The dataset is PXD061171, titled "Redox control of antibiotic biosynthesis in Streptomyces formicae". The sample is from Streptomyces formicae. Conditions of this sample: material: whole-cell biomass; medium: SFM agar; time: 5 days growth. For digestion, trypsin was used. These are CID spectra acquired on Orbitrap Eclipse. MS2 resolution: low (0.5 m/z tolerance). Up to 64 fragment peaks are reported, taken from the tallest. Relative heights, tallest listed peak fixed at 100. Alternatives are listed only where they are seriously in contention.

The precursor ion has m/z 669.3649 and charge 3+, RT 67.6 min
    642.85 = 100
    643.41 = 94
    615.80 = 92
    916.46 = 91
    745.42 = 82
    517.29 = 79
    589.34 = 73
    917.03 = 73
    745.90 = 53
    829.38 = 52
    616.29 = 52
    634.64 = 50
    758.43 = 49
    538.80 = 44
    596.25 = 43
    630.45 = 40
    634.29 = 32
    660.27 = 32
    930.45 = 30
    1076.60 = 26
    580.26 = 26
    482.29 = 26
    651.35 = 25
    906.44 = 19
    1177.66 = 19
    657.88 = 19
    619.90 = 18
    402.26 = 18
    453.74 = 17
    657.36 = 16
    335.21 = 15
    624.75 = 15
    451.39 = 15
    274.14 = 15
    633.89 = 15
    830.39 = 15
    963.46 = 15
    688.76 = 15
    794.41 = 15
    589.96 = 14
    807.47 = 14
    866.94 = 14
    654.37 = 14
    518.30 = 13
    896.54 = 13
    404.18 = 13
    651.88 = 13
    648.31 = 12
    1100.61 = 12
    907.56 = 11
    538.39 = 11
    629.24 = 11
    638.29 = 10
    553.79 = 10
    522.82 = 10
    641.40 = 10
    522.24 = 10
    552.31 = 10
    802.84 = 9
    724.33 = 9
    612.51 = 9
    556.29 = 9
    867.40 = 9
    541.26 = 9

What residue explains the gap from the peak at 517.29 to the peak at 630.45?
The spacing of 113.16 matches leucine or isoleucine (L/I), whose residue mass is 113.08.

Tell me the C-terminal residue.
It is arginine (R).

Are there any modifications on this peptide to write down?
Yes, it carries a TMTpro tag on the N-terminus.

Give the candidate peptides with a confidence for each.
(+304.21)-TSAQDVGLTAQLDQVR
Confidence: 0.99

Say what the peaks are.
274.14 is y2, 402.26 is y3, 517.29 is y4, 630.45 is y5, 758.43 is y6, 829.38 is y7, 930.45 is y8, 522.24 is y9++, 1100.61 is y10, 657.88 is y12++, 807.47 is b5, 906.44 is b6, 963.46 is b7, 1076.60 is b8, 538.80 is b8++, 1177.66 is b9, 589.34 is b9++, 624.75 is b10++, 745.42 is b12++, 802.84 is b13++, 866.94 is b14++, 916.46 is b15++, 615.80 is b10-H2O++, 518.30 is y4 M+1, 830.39 is y7 M+1, 907.56 is b6 M+1